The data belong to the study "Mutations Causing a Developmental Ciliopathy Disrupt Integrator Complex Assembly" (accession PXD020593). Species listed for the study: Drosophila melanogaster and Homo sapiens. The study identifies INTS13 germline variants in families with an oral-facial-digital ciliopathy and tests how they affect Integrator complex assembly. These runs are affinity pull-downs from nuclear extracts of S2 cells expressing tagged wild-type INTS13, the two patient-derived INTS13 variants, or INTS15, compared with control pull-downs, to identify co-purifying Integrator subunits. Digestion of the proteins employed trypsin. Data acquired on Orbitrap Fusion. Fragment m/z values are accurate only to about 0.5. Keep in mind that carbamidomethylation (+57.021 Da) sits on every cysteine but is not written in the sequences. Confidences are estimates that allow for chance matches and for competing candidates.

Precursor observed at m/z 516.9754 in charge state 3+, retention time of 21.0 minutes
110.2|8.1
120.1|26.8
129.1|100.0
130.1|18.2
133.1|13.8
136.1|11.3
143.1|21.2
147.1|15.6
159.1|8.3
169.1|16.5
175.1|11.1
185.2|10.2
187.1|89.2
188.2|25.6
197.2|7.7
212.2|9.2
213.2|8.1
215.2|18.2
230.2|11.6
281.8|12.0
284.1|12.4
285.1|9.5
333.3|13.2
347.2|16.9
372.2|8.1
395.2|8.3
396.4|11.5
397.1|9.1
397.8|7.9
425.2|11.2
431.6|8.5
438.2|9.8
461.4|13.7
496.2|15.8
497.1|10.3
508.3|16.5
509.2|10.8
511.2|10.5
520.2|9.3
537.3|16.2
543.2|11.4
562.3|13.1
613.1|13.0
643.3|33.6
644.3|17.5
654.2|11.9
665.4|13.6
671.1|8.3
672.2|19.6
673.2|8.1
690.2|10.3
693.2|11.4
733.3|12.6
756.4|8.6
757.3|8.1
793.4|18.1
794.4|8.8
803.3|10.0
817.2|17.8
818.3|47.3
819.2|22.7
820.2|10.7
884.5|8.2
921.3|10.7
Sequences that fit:
#1 IRPAVQQIFAHLR (prob. 0.99)
Modifications: none
Chemical formula: C71H117N23O16
Mass error: -0.3 ppm
Matched intensity: 23%
Cleavages seen: 8 of 12
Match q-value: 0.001
Source protein: Dynein heavy chain, cytoplasmic (Dhc64C, P37276)
Residues the ladder does not order: I1-A4, H11-L12
Marked peaks:
m/z 175.1: y1
m/z 425.2: y3
m/z 496.2: y4
m/z 643.3: y5
m/z 756.4: y6
m/z 884.5: y7
m/z 438.2: b4
m/z 537.3: b5
m/z 665.4: b6
m/z 333.3: b6^2+
m/z 793.4: b7
m/z 397.1: b7^2+
m/z 511.2: precursor-18^3+
m/z 120.1: immonium F
m/z 644.3: y5 isotope
m/z 794.4: b7 isotope